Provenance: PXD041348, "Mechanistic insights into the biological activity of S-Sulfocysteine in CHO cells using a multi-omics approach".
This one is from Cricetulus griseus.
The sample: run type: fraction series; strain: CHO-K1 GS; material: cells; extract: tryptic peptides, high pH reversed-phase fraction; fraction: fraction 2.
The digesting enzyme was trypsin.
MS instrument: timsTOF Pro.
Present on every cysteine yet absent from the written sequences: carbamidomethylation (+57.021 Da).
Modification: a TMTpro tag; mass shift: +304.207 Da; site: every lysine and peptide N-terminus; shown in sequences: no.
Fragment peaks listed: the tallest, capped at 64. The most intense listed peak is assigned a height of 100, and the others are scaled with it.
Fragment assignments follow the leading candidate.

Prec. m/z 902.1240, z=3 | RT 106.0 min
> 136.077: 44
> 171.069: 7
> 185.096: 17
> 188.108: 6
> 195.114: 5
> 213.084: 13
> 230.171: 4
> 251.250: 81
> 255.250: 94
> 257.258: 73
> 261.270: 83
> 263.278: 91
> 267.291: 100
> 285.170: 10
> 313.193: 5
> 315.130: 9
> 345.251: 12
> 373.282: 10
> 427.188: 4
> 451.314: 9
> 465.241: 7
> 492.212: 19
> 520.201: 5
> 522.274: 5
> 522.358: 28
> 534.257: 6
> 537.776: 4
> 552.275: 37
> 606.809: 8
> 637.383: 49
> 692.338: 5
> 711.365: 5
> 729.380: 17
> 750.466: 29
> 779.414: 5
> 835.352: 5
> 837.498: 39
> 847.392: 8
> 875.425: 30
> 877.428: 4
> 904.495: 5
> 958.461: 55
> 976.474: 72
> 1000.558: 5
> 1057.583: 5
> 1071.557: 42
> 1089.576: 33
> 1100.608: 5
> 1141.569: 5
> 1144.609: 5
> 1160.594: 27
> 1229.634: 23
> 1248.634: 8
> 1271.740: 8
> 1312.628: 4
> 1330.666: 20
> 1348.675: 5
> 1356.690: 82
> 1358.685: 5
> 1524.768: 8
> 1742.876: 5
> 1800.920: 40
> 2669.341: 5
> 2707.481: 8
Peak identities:
ion	m/z
y1 +K	451.31
y2 +A	522.36
y3 +D	637.38
y4 +I	750.47
y5 +S	837.50
y6 +Y	1000.56
y7 +G	1057.58
y8 +S	1144.61
y10 +PD	1356.69
y11 2+ +T	729.38
b1 +C	465.24
b2 +S	552.28
b5 +PPE	875.43
b6 +T	976.47
b8 +LA	1160.59
b10 +ST	1348.68
b2-H2O	534.26
b6-H2O	958.46
b7-H2O	1071.56
b9-H2O	1229.63
b10-H2O	1330.67
int. PP	195.11
int. PDSGY	520.20
Imm-Y	136.08
Leading candidate: CSPPETLASTPDSGYSIDAK 99%
Modifications: only the fixed ones; Elemental formula: C104[13C]14H188N24[15N]4O41S; Calculated monoisotopic mass: 2703.3559 Da; Mass error: -2.1 ppm; Explained intensity: 44%; Bond coverage: 15 of 19; Observed mass: 2703.350 Da; Residues whose order the peaks leave open: P3-E5, L7-A8, P11-D12